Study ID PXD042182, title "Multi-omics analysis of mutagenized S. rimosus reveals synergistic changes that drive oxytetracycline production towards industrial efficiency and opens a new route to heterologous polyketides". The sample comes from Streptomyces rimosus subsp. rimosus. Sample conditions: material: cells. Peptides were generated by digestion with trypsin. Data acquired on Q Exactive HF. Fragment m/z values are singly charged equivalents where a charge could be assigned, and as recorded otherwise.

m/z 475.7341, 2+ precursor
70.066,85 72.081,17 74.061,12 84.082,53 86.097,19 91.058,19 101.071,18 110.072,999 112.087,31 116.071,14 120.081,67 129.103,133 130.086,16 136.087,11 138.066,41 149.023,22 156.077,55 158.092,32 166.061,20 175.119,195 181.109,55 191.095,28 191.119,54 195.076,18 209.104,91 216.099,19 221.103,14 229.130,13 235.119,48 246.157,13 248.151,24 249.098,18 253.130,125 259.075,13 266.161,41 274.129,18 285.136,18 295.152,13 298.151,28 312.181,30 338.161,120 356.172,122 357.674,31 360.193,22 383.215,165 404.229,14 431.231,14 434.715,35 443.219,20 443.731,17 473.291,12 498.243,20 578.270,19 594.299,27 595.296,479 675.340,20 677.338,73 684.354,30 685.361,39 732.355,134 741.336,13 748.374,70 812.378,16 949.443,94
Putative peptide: AFHPDAHR (0.99)
Mods: none | Error: +1.9 ppm | Explained intensity: 68% | From protein: UDP-N-acetylmuramoylalanine--D-glutamate ligase (murD, A0ABY3Z8A0) | Taxon: Streptomyces rimosus | Order not shown by the fragments: A1-F2
Peak annotations:
70.066,85(imm. P) 72.081,17(unassigned) 74.061,12(unassigned) 84.082,53(unassigned) 86.097,19(unassigned) 91.058,19(unassigned) 101.071,18(unassigned) 110.072,999(imm. H) 112.087,31(imm. R-NH3) 116.071,14(unassigned) 120.081,67(imm. F) 129.103,133(unassigned) 130.086,16(unassigned) 136.087,11(unassigned) 138.066,41(unassigned) 149.023,22(unassigned) 156.077,55(unassigned) 158.092,32(y1-NH3) 166.061,20(unassigned) 175.119,195(y1) 181.109,55(int. AH-CO) 191.095,28(unassigned) 191.119,54(a2) 195.076,18(unassigned) 209.104,91(int. AH) 216.099,19(unassigned) 221.103,14(unassigned) 229.130,13(unassigned) 235.119,48(int. HP) 246.157,13(unassigned) 248.151,24(unassigned) 249.098,18(unassigned) 253.130,125(unassigned) 259.075,13(unassigned) 266.161,41(unassigned) 274.129,18(unassigned) 285.136,18(int. FH) 295.152,13(y2-NH3) 298.151,28(y5++) 312.181,30(y2) 338.161,120(b3-H2O) 356.172,122(b3) 357.674,31(y6-H2O++) 360.193,22(unassigned) 383.215,165(y3) 404.229,14(unassigned) 431.231,14(unassigned) 434.715,35(unassigned) 443.219,20(unassigned) 443.731,17(unassigned) 473.291,12(unassigned) 498.243,20(y4) 578.270,19(y5-NH3) 594.299,27(unassigned) 595.296,479(y5) 675.340,20(unassigned) 677.338,73(unassigned) 684.354,30(unassigned) 685.361,39(unassigned) 732.355,134(y6) 741.336,13(unassigned) 748.374,70(unassigned) 812.378,16(unassigned) 949.443,94(unassigned)